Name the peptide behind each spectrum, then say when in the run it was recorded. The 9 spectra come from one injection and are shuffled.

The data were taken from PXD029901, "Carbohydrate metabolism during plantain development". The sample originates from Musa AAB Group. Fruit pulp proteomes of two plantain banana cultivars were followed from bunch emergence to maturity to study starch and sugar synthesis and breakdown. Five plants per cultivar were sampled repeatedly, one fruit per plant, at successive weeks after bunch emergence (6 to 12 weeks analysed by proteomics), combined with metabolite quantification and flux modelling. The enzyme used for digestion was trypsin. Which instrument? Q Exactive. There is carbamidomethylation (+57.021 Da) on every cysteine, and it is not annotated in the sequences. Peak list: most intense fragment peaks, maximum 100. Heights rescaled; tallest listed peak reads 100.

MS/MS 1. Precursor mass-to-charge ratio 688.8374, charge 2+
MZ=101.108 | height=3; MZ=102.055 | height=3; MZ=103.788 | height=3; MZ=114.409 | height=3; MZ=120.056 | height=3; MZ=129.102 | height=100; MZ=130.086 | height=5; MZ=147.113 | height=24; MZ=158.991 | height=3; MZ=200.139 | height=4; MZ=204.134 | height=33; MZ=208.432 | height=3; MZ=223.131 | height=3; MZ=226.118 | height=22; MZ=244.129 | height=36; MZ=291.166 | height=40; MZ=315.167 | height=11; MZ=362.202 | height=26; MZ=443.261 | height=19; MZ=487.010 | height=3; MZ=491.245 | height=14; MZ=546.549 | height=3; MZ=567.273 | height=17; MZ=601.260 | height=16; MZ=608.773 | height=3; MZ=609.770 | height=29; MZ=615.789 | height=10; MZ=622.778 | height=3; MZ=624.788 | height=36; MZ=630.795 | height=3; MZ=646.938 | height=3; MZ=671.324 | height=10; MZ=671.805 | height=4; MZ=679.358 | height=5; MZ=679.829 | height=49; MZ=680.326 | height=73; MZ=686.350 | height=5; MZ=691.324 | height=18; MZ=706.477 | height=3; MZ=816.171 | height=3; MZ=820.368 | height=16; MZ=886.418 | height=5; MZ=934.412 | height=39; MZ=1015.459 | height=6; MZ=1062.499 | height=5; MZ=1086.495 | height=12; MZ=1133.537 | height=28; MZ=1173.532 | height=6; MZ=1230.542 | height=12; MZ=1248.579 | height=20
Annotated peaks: y1 +K = 147.113 | y2 +G = 204.134 | y3 +S = 291.166 | y4 +A = 362.202 | y5 +E = 491.245 | y7 +AE = 691.324 | y8 +E = 820.368 | y9 +N = 934.412 | y10 +K = 1062.499 | y11 +A = 1133.537 | y11^2 = 567.273 | y12 +D = 1248.579 | y12^2 = 624.788 | b2 +KD = 244.129 | b3 +A = 315.167 | b4 +K = 443.261 | b6 +NE = 686.350 | b8 +AE = 886.418 | b9 +E = 1015.459 | b10 +A = 1086.495 | b11 +S = 1173.532 | b12 +G = 1230.542 | b12^2 = 615.789 | y1-H2O = 129.102 | y1-NH3 = 130.086 | b2-H2O = 226.118 | a1 = 101.108 | precursor-H2O^2 = 679.829 | precursor-NH3^2 = 680.326 | AK internal = 200.139 | imm(E) = 102.055
Best match: KDAKNEAEEASGK (confident)
Elution time: 13.0 minutes

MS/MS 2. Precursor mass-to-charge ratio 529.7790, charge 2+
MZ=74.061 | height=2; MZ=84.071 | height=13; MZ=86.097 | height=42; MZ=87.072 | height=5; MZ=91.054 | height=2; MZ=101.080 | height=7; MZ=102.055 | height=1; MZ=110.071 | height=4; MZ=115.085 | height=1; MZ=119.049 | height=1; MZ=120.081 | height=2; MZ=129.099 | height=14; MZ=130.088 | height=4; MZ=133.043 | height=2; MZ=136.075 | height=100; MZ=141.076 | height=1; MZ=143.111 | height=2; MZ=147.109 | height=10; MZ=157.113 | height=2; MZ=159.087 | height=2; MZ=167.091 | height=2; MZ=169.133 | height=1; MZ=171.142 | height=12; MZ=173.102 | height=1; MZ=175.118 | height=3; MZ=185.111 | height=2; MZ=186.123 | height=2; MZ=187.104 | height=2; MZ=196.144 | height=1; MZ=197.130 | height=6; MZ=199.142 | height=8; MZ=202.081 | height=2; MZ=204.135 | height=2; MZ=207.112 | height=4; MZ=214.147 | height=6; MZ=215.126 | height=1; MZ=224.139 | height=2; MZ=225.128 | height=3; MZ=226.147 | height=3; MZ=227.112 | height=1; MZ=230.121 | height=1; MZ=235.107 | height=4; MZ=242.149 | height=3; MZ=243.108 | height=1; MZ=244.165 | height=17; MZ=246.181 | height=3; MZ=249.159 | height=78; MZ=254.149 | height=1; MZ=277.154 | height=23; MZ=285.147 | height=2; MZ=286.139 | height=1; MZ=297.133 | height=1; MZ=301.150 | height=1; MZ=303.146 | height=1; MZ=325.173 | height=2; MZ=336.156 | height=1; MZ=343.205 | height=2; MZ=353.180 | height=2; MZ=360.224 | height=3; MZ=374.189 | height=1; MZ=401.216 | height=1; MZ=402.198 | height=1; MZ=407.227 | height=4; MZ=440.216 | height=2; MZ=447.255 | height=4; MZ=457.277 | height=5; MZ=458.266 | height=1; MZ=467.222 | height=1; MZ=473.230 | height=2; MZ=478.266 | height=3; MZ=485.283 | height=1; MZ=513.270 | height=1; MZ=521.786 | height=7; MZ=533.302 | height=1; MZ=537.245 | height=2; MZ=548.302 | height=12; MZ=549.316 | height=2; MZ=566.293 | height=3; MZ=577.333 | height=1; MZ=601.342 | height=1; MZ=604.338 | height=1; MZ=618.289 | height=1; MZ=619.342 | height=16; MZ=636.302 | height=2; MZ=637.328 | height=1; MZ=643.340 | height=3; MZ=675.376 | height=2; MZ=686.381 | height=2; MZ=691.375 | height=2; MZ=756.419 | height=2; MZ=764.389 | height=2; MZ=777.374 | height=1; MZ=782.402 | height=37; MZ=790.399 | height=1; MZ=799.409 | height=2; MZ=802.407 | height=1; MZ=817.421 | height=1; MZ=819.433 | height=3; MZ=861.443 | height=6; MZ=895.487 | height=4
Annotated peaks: y2 +VK = 246.181 | y3 +N = 360.224 | y4 +S = 447.255 | y5 +T = 548.302 | y6 +A = 619.342 | y7 +Y = 782.402 | y8 +L = 895.487 | b2 +YL = 277.154 | b3 +Y = 440.216 | y1-NH3 = 130.088 | y4-H2O^2 = 215.126 | y7-H2O = 764.389 | a2 = 249.159 | SN internal = 202.081 | YA-CO internal = 207.112 | YA internal = 235.107 | SNV internal = 301.150 | YAT internal = 336.156 | TSNV internal = 402.198 | imm(T) = 74.061 | imm(L/I) = 86.097 | imm(Y) = 136.075
Best match: YLYATSNVK (confident)
Elution time: 25.6 minutes

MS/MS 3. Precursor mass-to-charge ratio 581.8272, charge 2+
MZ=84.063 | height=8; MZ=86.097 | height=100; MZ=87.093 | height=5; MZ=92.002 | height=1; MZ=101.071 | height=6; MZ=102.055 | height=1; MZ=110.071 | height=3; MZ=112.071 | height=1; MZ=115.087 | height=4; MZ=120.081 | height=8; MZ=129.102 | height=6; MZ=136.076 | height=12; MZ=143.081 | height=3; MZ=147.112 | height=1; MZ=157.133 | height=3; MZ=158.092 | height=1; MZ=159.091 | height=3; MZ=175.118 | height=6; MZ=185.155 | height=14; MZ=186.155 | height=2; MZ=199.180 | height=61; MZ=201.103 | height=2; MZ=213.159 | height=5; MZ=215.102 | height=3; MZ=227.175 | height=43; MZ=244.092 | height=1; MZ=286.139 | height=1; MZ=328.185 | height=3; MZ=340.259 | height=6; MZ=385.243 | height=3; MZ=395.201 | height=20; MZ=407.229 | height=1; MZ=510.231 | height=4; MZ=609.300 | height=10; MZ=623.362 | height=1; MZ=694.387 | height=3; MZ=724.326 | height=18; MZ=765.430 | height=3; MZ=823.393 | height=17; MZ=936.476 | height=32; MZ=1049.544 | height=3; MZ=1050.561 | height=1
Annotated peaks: y1 +R = 175.118 | y3 +GY = 395.201 | y4 +D = 510.231 | y5 +V = 609.300 | y6 +D = 724.326 | y7 +V = 823.393 | y8 +I = 936.476 | b2 +II = 227.175 | b3 +I = 340.259 | y1-NH3 = 158.092 | a2 = 199.180 | IV internal = 213.159 | VD internal = 215.102 | IVD internal = 328.185 | imm(L/I) = 86.097 | imm(Y) = 136.076
Best match: IIIVDVDGYR (confident)
Elution time: 33.8 minutes

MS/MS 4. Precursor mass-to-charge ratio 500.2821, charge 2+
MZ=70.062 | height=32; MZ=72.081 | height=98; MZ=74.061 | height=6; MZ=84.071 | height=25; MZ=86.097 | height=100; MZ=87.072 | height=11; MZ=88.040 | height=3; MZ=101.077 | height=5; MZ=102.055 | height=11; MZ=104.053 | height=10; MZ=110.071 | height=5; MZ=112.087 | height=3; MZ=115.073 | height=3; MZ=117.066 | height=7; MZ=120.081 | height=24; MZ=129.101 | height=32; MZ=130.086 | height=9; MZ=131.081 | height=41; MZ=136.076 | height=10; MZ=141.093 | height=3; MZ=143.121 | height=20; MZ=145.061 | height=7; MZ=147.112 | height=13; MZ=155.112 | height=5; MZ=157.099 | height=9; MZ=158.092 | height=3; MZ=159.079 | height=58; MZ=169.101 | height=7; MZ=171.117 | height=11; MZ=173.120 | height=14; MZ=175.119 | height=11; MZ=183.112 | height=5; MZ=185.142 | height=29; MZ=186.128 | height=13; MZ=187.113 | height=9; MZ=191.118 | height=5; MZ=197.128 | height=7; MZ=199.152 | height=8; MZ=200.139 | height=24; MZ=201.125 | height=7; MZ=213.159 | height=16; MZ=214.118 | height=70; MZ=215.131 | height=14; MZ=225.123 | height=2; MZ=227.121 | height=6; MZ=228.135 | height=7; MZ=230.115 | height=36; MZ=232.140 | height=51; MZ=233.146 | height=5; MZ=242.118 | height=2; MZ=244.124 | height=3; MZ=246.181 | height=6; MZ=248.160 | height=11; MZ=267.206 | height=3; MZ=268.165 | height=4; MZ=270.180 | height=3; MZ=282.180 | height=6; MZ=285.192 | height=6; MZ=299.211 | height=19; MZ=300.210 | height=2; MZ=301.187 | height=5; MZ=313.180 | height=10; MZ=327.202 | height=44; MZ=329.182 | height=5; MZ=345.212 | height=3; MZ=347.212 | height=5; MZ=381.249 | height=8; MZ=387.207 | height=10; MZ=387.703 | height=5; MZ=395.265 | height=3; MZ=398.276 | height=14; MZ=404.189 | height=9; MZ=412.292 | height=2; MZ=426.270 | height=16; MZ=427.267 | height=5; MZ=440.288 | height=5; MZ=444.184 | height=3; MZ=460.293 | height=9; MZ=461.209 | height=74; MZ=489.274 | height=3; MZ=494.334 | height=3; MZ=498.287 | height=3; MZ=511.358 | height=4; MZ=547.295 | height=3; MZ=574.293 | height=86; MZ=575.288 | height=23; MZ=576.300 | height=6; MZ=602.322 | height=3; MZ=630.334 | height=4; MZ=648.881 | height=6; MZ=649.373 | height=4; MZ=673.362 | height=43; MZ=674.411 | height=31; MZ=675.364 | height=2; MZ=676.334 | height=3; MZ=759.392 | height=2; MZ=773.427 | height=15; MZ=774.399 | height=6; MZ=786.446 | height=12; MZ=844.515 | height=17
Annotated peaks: y1 +R = 175.119 | y2 +G = 232.140 | y4 +GD = 404.189 | y5 +G = 461.209 | y6 +L = 574.293 | y7 +V = 673.362 | y8 +L = 786.446 | b3 +GGV = 214.118 | b4 +L = 327.202 | b5 +V = 426.270 | y1-NH3 = 158.092 | y5-NH3 = 444.184 | a5 = 398.276 | VL internal = 213.159 | LGG internal = 228.135 | GVL internal = 270.180 | imm(V) = 72.081 | imm(L/I) = 86.097 | imm(D) = 88.040 | imm(R-NH3) = 112.087
Best match: GGVLVLGGDGR (confident)
Elution time: 29.5 minutes

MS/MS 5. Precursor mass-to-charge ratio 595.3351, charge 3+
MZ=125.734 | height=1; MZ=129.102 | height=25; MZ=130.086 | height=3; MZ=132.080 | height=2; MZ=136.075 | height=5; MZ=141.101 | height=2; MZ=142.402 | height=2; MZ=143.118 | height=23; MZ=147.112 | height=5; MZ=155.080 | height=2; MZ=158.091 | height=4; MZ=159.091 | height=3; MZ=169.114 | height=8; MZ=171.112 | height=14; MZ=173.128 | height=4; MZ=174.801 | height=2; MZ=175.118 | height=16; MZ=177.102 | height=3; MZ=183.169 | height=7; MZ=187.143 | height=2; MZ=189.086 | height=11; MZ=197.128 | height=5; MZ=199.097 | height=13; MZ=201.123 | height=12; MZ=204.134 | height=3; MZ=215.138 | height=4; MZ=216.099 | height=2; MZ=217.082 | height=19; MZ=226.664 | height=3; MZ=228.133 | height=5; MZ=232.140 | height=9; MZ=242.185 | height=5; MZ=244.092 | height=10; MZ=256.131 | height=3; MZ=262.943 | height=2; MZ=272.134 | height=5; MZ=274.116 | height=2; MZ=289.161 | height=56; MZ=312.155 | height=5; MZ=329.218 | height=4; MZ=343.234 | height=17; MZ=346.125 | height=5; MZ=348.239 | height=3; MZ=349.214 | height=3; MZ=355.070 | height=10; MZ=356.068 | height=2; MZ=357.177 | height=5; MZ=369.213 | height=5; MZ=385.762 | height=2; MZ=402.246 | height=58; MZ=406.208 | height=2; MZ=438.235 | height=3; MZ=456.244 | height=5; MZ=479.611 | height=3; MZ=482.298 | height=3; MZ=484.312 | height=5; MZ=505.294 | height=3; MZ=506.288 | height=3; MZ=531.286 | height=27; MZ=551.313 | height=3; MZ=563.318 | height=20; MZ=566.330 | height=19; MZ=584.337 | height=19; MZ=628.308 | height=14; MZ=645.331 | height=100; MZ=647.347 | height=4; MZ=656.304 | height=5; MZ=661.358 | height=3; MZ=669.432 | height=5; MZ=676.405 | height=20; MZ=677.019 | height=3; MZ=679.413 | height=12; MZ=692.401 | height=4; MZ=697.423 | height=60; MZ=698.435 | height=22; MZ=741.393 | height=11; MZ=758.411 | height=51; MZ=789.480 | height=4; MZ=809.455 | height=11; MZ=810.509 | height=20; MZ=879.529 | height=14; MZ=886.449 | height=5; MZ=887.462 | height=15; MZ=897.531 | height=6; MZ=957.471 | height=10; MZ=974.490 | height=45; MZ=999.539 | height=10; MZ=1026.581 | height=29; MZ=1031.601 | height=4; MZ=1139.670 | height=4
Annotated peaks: y1 +R = 175.118 | y2 +G = 232.140 | y3 +G = 289.161 | y4 +I = 402.246 | y5 +E = 531.286 | y6 +N = 645.331 | y7 +L = 758.411 | y8 +E = 887.462 | y9 +S = 974.490 | b2 +KL = 242.185 | b3 +S = 329.218 | b6 +PAS = 584.337 | b7 +L = 697.423 | b7^2 = 349.214 | b8 +L = 810.509 | b9 +S = 897.531 | b10 +E = 1026.581 | b11 +L = 1139.670 | y1-NH3 = 158.091 | y3-NH3 = 272.134 | y6-NH3 = 628.308 | y7-NH3 = 741.393 | y9-NH3 = 957.471 | b6-H2O = 566.330 | b7-H2O = 679.413 | b9-H2O = 879.529 | a7 = 669.432 | IG-CO internal = 143.118 | IG internal = 171.112 | LS-CO internal = 173.128 | SE-CO internal = 189.086 | LS internal = 201.123 | NE-CO internal = 216.099 | SE internal = 217.082 | LN internal = 228.133 | NE internal = 244.092 | SPA internal = 256.131 | ELN internal = 357.177 | LSPA internal = 369.213 | PASLL internal = 482.298
Best match: KLSPASLLSELNEIGGR (confident)
Elution time: 38.2 minutes

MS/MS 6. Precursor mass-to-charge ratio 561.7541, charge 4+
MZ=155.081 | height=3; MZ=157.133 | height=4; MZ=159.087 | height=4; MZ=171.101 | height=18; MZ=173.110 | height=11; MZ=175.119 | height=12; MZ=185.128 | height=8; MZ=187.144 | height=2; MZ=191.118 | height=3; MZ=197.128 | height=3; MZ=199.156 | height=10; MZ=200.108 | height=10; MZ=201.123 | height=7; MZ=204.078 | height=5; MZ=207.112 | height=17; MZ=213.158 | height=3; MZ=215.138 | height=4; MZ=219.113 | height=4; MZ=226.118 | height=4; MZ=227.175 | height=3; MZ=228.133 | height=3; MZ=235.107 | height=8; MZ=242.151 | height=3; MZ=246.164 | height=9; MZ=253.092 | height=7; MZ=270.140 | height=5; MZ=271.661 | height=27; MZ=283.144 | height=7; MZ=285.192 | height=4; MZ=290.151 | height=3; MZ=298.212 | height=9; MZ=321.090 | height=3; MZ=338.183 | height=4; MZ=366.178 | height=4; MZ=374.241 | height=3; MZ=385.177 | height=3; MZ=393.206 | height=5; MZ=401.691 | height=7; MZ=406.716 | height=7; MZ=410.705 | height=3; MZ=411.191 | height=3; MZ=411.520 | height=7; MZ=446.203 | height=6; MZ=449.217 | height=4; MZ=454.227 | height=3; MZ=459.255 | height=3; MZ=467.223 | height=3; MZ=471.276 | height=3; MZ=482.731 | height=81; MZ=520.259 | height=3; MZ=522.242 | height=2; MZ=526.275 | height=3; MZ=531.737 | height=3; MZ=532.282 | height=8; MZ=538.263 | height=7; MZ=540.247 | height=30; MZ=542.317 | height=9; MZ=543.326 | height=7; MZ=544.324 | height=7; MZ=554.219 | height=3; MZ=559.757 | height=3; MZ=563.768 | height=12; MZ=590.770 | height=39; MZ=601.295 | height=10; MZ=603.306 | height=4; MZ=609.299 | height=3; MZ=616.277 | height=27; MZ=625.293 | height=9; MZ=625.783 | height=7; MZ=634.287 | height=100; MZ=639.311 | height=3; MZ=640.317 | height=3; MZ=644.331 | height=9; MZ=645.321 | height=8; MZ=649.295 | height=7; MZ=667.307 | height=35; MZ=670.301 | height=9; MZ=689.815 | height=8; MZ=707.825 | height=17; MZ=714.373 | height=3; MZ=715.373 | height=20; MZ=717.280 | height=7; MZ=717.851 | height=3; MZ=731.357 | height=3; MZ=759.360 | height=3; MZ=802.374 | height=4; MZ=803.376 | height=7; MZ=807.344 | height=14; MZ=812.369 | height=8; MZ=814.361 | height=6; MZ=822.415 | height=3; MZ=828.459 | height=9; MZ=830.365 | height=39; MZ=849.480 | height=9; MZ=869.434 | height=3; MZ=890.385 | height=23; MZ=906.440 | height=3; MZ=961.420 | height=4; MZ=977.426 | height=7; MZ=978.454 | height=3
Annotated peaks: y1 +R = 175.119 | y4 +NRP = 542.317 | y4^2 = 271.661 | y6^2 +YD = 410.705 | y7^2 +S = 454.227 | y8^2 +G = 482.731 | y9^2 +D = 540.247 | y10^2 +T = 590.770 | y11^2 +S = 634.287 | y12^2 +F = 707.825 | b3 +IDH = 366.178 | b4 +T = 467.223 | b5 +A = 538.263 | b6 +E = 667.307 | b7 +Y = 830.365 | b8 +F = 977.426 | y5-NH3 = 640.317 | y6-NH3 = 803.376 | y9-NH3^2 = 531.737 | y11-NH3^2 = 625.783 | b4-H2O = 449.217 | b5-H2O = 520.259 | b6-H2O = 649.295 | b7-H2O = 812.369 | a2 = 201.123 | a3 = 338.183 | a6 = 639.311 | a7 = 802.374 | FS-CO internal = 207.112 | FS internal = 235.107 | DH internal = 253.092
Best match: IDHTAEYFSTDGSYDNRPR (confident)
Elution time: 27.8 minutes

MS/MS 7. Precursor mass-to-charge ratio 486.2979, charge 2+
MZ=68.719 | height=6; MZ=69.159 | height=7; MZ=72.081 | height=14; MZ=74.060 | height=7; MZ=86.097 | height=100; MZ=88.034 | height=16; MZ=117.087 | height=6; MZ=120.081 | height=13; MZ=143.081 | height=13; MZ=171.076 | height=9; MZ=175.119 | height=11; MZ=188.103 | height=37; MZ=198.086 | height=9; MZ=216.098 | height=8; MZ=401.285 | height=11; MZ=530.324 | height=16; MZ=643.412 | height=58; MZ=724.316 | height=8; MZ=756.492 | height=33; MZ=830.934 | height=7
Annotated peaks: y1 +R = 175.119 | y3 +LL = 401.285 | y4 +E = 530.324 | y5 +L = 643.412 | y6 +L = 756.492 | b2 +NT = 216.098 | b2-H2O = 198.086 | a2 = 188.103 | imm(T) = 74.060 | imm(L/I) = 86.097
Best match: NTLLELLR (confident)
Elution time: 36.8 minutes

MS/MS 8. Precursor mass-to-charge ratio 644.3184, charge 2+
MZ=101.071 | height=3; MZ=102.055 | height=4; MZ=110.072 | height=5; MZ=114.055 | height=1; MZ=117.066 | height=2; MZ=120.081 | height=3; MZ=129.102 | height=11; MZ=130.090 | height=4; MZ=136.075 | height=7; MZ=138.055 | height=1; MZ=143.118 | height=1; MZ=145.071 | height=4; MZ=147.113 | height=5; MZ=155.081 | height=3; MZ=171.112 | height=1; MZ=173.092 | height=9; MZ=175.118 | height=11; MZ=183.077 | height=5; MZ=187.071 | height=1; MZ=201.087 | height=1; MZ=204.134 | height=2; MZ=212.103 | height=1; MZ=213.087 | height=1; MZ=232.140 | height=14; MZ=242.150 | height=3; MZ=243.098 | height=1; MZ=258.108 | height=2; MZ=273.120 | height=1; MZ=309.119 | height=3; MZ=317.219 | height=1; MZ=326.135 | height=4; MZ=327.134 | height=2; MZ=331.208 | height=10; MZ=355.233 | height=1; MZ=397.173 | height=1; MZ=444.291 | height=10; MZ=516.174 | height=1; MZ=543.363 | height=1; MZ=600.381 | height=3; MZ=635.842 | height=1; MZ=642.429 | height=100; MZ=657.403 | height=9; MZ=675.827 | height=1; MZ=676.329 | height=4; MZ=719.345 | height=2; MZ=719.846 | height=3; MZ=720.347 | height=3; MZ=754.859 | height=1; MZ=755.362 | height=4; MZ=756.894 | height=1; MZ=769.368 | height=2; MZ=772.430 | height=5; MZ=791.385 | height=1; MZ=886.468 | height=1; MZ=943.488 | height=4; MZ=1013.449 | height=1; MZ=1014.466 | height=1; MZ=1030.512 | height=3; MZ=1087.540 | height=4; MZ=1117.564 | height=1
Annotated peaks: y1 +R = 175.118 | y2 +G = 232.140 | y3 +V = 331.208 | y4 +I = 444.291 | y5 +V = 543.363 | y6 +G = 600.381 | y7 +G = 657.403 | y8 +D = 772.430 | y9 +N = 886.468 | y10 +G = 943.488 | y12 +GS = 1087.540 | b2 +EA = 201.087 | b3 +G = 258.108 | b2-H2O = 183.077 | a1 = 102.055 | a2 = 173.092 | AGSG internal = 273.120
Best match: EAGSGNDGGVIVGR (confident)
Elution time: 24.7 minutes

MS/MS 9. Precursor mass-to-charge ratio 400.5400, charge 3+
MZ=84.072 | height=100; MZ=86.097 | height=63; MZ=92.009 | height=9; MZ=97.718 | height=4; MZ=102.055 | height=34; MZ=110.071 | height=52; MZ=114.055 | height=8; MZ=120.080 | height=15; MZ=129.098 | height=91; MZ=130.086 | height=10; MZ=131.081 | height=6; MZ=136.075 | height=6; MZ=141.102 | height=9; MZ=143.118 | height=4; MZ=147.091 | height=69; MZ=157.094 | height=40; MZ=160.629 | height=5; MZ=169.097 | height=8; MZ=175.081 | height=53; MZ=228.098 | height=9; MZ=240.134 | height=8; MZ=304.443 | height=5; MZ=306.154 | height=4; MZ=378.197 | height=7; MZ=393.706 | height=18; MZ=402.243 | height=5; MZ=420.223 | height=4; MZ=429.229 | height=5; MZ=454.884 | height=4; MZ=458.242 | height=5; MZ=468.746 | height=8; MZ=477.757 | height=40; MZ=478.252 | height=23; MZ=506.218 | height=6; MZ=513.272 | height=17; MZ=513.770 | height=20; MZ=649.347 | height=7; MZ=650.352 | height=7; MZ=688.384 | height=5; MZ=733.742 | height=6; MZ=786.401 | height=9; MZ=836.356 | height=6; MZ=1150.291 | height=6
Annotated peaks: y4 = 378.197 | y7 +SAI = 649.347 | y8 +H = 786.401 | y8^2 = 393.706 | y9^2 +A = 429.229 | y10^2 +P = 477.757 | y11^2 +A = 513.272 | y1-NH3 = 130.086 | y9-H2O^2 = 420.223 | y10-H2O^2 = 468.746 | b3-H2O = 228.098 | APA internal = 240.134 | PAH internal = 306.154 | imm(L/I) = 86.097 | imm(H) = 110.071 | y11^2 isotope = 513.770
Best match: SSAPAHSAISGSK (confident)
Elution time: 13.6 minutes